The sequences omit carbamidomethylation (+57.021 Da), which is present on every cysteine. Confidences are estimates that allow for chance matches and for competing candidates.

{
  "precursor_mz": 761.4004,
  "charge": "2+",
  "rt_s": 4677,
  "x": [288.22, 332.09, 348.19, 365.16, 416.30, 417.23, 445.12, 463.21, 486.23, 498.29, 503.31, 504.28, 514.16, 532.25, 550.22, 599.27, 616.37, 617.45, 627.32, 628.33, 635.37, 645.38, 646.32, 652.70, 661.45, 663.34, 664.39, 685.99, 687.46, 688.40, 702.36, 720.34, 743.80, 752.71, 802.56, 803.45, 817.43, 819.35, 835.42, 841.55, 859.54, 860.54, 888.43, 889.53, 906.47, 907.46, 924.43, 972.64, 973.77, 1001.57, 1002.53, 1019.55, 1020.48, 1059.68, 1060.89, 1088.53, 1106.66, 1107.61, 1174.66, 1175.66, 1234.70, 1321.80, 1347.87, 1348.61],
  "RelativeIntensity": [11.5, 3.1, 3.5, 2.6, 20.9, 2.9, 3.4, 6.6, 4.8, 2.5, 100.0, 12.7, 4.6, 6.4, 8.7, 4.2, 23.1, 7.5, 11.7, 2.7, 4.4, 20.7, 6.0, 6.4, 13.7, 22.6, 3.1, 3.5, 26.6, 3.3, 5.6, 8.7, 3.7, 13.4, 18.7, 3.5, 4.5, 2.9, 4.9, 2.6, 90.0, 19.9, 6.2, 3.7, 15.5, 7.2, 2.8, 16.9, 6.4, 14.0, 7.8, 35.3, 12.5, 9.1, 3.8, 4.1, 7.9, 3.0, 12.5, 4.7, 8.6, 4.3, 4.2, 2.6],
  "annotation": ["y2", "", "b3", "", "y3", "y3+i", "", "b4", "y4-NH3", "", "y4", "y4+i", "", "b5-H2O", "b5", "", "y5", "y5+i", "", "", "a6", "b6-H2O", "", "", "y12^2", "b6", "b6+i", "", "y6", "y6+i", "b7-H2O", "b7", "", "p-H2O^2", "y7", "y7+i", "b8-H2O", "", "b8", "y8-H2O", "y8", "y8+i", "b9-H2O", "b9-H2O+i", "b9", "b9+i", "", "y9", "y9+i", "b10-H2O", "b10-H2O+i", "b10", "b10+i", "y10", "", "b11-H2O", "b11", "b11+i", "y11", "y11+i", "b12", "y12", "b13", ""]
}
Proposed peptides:
* SLFDSLGDALSQLR | confident, 99%
Modified residues: none
Molecular formula: C66H108N18O23
Error: +1.8 ppm
Share of listed intensity explained: 91%
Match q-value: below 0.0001

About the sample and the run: The sample comes from Cutibacterium granulosum DSM 20700. Proteolysis: trypsin. Which instrument and fragmentation? Orbitrap Fusion Lumos and CID. MS2 resolution: low (0.5 m/z tolerance).